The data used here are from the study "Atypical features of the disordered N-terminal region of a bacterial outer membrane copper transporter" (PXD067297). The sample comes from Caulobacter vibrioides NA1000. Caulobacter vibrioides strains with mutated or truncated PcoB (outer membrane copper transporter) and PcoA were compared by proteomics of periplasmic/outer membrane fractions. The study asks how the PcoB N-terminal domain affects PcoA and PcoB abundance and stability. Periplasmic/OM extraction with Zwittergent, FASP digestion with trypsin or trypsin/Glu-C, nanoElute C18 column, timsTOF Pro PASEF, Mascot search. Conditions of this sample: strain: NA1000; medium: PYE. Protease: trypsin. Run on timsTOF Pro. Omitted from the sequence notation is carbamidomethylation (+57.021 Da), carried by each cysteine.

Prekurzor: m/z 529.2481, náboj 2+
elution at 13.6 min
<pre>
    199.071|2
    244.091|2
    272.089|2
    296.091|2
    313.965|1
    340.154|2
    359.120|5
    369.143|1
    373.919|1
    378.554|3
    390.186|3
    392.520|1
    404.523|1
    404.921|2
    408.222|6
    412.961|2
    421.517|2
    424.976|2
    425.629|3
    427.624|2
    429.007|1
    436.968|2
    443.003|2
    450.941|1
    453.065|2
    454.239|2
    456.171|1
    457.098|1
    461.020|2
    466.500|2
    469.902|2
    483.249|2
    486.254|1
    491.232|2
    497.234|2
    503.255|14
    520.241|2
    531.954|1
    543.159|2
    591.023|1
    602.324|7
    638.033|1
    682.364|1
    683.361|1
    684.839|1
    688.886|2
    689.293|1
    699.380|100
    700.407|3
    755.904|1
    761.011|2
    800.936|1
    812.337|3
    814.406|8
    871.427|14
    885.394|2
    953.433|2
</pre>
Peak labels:
244.091 → b3
359.120 → b4
456.171 → b5
503.255 → y4
520.241 → precursor-H2O++
602.324 → y5
682.364 → y6-NH3
699.380 → y6
812.337 → b8
814.406 → y7
871.427 → y8
Sequence: DAGDPVEQAR, high
Calculated mass: 1056.4836 Da; Error: -1.8 ppm; Backbone bonds with an ion: 6 of 9; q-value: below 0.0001; From protein: Imidazole glycerol phosphate synthase subunit HisF (hisF, B8GW15); Protein positions: 28-37